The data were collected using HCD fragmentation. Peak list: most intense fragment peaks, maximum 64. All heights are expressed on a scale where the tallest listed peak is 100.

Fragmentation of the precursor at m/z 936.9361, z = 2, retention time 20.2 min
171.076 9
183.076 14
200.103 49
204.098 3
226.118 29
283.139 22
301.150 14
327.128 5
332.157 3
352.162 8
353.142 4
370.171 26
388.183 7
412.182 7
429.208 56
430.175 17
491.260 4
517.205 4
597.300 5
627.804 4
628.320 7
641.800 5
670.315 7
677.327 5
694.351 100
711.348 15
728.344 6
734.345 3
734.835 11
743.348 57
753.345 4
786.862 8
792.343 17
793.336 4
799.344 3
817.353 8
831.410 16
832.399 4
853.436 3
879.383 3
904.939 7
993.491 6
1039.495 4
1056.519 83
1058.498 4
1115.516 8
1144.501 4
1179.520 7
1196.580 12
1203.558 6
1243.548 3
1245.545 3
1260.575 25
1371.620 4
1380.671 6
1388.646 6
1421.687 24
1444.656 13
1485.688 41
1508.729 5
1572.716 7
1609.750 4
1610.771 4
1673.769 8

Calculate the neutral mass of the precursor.
Subtract 1.00728 from the m/z and multiply the result by 2: 1871.858 Da.

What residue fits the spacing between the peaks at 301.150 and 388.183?
The difference is 87.033, which corresponds to serine (S), residue mass 87.032.

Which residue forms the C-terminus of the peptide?
Glutamine (Q)

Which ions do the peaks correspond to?
183.08 is b2-NH3 | 200.10 is b2 | 204.10 is y2 | 226.12 is int(PQ) | 283.14 is b3-H2O | 301.15 is b3 | 332.16 is y3 | 370.17 is b4-H2O | 388.18 is b4 | 412.18 is y4-NH3 | 429.21 is y4 | 430.18 is int(PQGM[Oxidation]) | 491.26 is int(PPAPQ) | 597.30 is y6 | 628.32 is int(PQHPPA) | 670.32 is b7 | 677.33 is y7-NH3 | 694.35 is y7 | 711.35 is y14-CH4SO++ | 734.84 is y14-NH3++ | 743.35 is y14++ | 786.86 is y15++ | 799.34 is b8-H2O | 817.35 is b8 | 831.41 is y8 | 904.94 is parent-CH4SO++ | 1039.50 is y10-NH3 | 1056.52 is y10 | 1115.52 is b11-CH4SO | 1179.52 is b11 | 1196.58 is y12-CH4SO | 1203.56 is y11 | 1243.55 is y12-NH3 | 1260.58 is y12 | 1371.62 is y13-NH3 | 1380.67 is b14-CH4SO | 1388.65 is y13 | 1421.69 is y14-CH4SO | 1444.66 is b14 | 1485.69 is y14 | 1508.73 is y15-CH4SO | 1572.72 is y15 | 1673.77 is y16

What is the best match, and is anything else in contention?
- AQTSPQGM[Oxidation]PQHPPAPQGQ (confidence 0.99)

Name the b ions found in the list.
b2, b3, b4, b7, b8, b11 and b14.

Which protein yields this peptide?
Far upstream element-binding protein 1 (FUBP1, Q96AE4), residues 627 to 644.

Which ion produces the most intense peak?
Ion y7 is the peak at m/z 694.351: the last 7 residues (PPAPQGQ), charge 1+.